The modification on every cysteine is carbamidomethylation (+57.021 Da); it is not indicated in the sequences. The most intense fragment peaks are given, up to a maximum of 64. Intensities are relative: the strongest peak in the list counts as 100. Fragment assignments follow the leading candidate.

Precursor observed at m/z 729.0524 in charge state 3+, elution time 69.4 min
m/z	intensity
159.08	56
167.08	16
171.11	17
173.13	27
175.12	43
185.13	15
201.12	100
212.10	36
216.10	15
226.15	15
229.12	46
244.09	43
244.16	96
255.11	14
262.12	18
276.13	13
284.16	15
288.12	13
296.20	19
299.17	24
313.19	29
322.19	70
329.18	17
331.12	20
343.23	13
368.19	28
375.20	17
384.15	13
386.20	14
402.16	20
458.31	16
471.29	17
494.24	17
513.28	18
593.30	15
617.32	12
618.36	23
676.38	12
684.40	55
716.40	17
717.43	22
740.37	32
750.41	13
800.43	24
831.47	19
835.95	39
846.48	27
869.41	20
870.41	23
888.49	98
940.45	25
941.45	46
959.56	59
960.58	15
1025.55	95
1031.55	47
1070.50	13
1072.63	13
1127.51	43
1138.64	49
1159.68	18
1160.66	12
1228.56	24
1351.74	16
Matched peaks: 175.12 y1 | 458.31 y4 | 684.40 y6 | 831.47 y7 | 888.49 y8 | 1025.55 y9 | 513.28 y9²⁺ | 1138.64 y10 | 1351.74 y12 | 676.38 y12²⁺ | 800.43 y14²⁺ | 835.95 y15²⁺ | 159.08 b2 | 402.16 b5 | 212.10 b3-H2O | 384.15 b5-H2O | 216.10 SAG internal | 244.09 AGD internal | 331.12 SAGD internal
Rank 1: ASAGDIATFNVLHGFPEALVR
Conf.: 99%
Chemical formula: C99H153N27O29 | Calculated mass: 2184.1328 Da | Precursor mass error: +1.2 ppm | Bonds covered: 12 of 20 | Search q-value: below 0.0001 | Source protein: V-type proton ATPase subunit (PHATR_21030, B5Y3H8) | Protein positions: 8-28 | Organism: Phaeodactylum tricornutum | Residues whose order the peaks leave open: A1-S2, A3-D5, T8-F9, N10-V11, P16-E17, A18-V20

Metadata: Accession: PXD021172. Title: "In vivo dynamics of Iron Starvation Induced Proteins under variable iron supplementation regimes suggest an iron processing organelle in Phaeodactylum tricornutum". Sample: Phaeodactylum tricornutum. Sample details: material: cells. Proteolysis was carried out with trypsin. Measured on Q Exactive Plus.